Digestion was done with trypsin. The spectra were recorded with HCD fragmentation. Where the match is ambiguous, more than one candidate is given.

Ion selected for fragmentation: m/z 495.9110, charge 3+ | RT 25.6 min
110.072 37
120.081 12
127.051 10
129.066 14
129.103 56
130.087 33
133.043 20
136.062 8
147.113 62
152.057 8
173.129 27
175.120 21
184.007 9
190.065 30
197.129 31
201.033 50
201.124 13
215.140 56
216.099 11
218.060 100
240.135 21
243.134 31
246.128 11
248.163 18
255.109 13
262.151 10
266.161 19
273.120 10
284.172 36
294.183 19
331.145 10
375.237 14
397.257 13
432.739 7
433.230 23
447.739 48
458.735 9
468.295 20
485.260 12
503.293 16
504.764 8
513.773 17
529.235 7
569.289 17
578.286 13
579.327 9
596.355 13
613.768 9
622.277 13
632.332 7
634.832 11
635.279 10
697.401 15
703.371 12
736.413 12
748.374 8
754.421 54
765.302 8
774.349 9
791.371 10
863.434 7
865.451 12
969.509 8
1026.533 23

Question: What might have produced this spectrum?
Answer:
- GC[Carbamidomethyl]LEGSQGTQALHK, probability 0.99

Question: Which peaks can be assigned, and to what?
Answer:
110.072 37 immonium H
120.081 12 unassigned
127.051 10 unassigned
129.066 14 unassigned
129.103 56 y(1)-H2O
130.087 33 y(1)-NH3
133.043 20 immonium C(cam)
136.062 8 unassigned
147.113 62 y(1)
152.057 8 unassigned
173.129 27 unassigned
175.120 21 unassigned
184.007 9 unassigned
190.065 30 a(2)
197.129 31 unassigned
201.033 50 unassigned
201.124 13 unassigned
215.140 56 internal LE-CO
216.099 11 internal SQ
218.060 100 b(2)
240.135 21 unassigned
243.134 31 internal LE
246.128 11 unassigned
248.163 18 unassigned
255.109 13 internal GSQ-H2O
262.151 10 unassigned
266.161 19 y(2)-H2O
273.120 10 internal GSQ
284.172 36 y(2)
294.183 19 unassigned
331.145 10 b(3)
375.237 14 unassigned
397.257 13 y(3)
432.739 7 y(8)-H2O(2+)
433.230 23 y(8)-NH3(2+)
447.739 48 unassigned
458.735 9 unassigned
468.295 20 y(4)
485.260 12 y(9)(2+)
503.293 16 unassigned
504.764 8 y(10)-H2O(2+)
513.773 17 y(10)(2+)
529.235 7 unassigned
569.289 17 y(11)-H2O(2+)
578.286 13 y(11)(2+)
579.327 9 y(5)-NH3
596.355 13 y(5)
613.768 9 unassigned
622.277 13 unassigned
632.332 7 unassigned
634.832 11 y(12)(2+)
635.279 10 unassigned
697.401 15 y(6)
703.371 12 unassigned
736.413 12 y(7)-H2O
748.374 8 unassigned
754.421 54 y(7)
765.302 8 unassigned
774.349 9 unassigned
791.371 10 unassigned
863.434 7 unassigned
865.451 12 y(8)-NH3
969.509 8 y(9)
1026.533 23 y(10)

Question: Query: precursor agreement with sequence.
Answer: Compared with the calculated m/z (495.9087), the error amounts to +4.7 ppm.

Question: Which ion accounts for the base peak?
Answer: That's b(2) at m/z 218.060, in other words the first 2 residues (GC), charge 1+.

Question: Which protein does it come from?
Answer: Nuclear receptor 2C2-associated protein (NR2C2AP, Q86WQ0), residues 75 to 88.